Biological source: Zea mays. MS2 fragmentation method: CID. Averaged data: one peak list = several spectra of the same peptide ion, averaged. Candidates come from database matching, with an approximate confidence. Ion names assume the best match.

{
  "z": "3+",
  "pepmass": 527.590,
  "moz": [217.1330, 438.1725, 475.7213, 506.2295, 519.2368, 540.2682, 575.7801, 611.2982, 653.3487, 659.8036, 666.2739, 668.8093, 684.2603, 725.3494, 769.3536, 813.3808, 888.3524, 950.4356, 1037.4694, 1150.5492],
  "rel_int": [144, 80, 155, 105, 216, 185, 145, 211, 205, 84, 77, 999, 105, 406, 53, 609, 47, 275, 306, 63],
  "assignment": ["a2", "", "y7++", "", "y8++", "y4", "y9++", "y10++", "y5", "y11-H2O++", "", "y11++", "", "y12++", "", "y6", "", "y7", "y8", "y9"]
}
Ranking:
* MIDALSHC[Carbamidomethyl]LTTYR (secure)
Matched intensity: 90%